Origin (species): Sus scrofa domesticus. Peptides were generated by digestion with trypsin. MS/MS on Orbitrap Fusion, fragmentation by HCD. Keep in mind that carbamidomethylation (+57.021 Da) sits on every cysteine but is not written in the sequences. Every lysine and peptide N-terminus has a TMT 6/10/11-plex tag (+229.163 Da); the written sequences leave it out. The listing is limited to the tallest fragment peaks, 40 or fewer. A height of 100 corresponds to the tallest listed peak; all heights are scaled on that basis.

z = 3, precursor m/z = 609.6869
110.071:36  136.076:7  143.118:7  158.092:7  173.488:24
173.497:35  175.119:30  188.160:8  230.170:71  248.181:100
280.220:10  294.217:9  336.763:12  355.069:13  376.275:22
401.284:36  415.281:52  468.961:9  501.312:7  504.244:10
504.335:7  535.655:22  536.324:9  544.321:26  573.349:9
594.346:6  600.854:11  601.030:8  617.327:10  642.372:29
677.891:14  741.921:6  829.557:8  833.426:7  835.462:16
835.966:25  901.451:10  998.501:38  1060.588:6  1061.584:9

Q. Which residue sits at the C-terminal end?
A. R (arginine).

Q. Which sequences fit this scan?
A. KLEPGGGADAQAVR - near certain, 99%

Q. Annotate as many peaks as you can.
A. 158.092 y1-NH3, 175.119 y1, 230.170 cleaved tag, 294.217 b1++, 415.281 b3++, 544.321 y5, 642.372 b9++, 677.891 b10++, 741.921 b11++, 829.557 b3, 901.451 y10, 998.501 y11